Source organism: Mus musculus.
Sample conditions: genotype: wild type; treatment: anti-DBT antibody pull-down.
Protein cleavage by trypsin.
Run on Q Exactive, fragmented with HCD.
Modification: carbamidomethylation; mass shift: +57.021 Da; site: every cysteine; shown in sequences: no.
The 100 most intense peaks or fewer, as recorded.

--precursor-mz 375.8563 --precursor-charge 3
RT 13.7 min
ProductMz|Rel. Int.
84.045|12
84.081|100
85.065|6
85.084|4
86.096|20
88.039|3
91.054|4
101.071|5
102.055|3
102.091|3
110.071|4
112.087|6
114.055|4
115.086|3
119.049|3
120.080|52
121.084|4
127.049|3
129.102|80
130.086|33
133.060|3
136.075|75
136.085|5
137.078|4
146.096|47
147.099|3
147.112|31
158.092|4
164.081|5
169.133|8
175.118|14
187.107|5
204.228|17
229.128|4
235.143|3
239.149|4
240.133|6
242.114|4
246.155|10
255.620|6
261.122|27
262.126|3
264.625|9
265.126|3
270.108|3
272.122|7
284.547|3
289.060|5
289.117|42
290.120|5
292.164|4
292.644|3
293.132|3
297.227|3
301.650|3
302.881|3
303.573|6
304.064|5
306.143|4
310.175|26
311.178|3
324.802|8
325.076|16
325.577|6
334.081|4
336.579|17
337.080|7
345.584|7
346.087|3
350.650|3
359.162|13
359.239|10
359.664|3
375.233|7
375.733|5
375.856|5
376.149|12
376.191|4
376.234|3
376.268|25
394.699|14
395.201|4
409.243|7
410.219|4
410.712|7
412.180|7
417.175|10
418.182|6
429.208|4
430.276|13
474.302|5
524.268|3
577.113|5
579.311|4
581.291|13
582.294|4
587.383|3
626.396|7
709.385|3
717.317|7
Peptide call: [+26.0157]-FDQKGDVYK
Reliability: 80%
Ion assignments: 84.05 = imm(Q-NH3) | 84.08 = imm(K-NH3) | 85.08 = imm(K-NH3) iso1 | 88.04 = imm(D) | 101.07 = imm(Q) | 120.08 = imm(F) | 121.08 = imm(F) iso1 | 129.10 = y1-H2O | 130.09 = y1-NH3 | 136.08 = imm(Y) | 137.08 = imm(Y) iso1 | 146.10 = a1 | 147.10 = a1 iso1 | 147.11 = y1 | 261.12 = a2 | 262.13 = a2 iso1 | 264.63 = b4-NH3++ | 265.13 = b4-NH3++ iso1 | 272.12 = int. GDV | 289.12 = b2 | 290.12 = b2 iso1 | 292.16 = y2-H2O | 292.64 = b5-H2O++ | 293.13 = b5-NH3++ | 301.65 = b5++ | 310.18 = y2 | 311.18 = y2 iso1 | 350.65 = b6-NH3++ | 359.16 = b6++ | 359.66 = b6++ iso1 | 375.86 = p+++ | 376.19 = p+++ iso1 | 409.24 = y3 | 410.22 = y7-H2O++ | 410.71 = y7-NH3++ | 417.18 = b3 | 418.18 = b3 iso1 | 429.21 = int. DQKG | 524.27 = y4 | 581.29 = y5 | 582.29 = y5 iso1 | 709.39 = y6 | 717.32 = b6